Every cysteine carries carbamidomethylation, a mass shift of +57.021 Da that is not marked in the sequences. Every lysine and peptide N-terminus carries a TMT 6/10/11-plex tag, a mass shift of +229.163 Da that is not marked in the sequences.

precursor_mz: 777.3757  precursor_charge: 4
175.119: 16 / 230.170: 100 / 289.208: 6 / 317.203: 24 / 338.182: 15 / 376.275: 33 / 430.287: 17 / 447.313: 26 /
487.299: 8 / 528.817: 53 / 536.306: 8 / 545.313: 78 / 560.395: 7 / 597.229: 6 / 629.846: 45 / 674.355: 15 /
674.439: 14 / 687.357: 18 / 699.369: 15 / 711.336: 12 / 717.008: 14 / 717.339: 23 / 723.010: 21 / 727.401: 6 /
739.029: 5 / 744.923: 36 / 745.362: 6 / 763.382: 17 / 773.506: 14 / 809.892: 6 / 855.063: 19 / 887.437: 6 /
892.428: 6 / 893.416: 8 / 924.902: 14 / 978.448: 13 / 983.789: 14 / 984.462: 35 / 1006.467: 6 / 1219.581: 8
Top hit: SLDW(diox)ENPTEREDDSDKYCK - 90%
Chemical formula: C123[13C]12H207N30[15N]3O48S | Calculated mass: 3105.4806 Da | Intensity explained: 57% | Bonds covered: 13 of 18 | Species: Mus musculus
Peak labels: 230.170 [whole tag], 289.208 [a1], 317.203 [b1], 376.275 [y1], 430.287 [b2], 528.817 [y4^2], 536.306 [y2], 545.313 [b3], 629.846 [y6^2], 687.357 [y7^2], 699.369 [y3], 739.029 [y14^3], 745.362 [b10^2], 763.382 [b4], 892.428 [b5], 924.902 [b13^2], 1006.467 [b6]

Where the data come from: The sample derives from Mus musculus. Recorded for this sample: strain: C57BL/6 background; material: tibialis anterior muscle; health: mixed: healthy and Duchenne muscular dystrophy models; time: 80 weeks of age; multiplexed genotypes: wild type, mdx, mdx52 (3 mice each); fraction: IEF fraction 26. Protease used: trypsin. Instrument = Q Exactive; fragmentation = HCD.